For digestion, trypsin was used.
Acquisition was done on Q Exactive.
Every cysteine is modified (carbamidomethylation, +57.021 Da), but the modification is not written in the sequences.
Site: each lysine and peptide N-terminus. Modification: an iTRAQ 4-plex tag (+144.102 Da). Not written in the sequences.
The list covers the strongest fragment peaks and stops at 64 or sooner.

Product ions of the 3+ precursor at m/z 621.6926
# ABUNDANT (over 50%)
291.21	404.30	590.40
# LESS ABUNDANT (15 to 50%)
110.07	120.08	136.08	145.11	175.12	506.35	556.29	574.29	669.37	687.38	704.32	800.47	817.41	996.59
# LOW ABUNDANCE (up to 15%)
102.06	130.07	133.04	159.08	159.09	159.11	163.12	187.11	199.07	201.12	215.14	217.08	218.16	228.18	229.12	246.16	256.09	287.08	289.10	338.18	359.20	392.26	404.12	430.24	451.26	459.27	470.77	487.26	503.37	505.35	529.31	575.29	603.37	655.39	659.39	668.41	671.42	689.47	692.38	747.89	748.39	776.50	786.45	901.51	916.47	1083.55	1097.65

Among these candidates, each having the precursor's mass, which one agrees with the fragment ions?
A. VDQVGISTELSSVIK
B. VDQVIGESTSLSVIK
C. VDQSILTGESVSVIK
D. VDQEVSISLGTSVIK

Candidate C: VDQSILTGESVSVIK. Matching the b and y ions to the spectrum gives 6 for A, 6 for B, 12 for C and 6 for D.

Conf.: confident
What each peak is:
mz,ion
291.21,y1
404.30,y2
590.40,y4
687.38,b5
574.29,b4
800.47,b6
669.37,b5-18
145.11,whole tag
503.37,y3
487.26,b3
201.12,int. SI
159.11,int. SV-28
215.14,int. LT
689.47,y5
459.27,a3
217.08,int. ES
776.50,y6
359.20,b2
901.51,b7
102.06,immonium E
187.11,int. SV
199.07,int. ES-18
659.39,a5
159.08,int. TG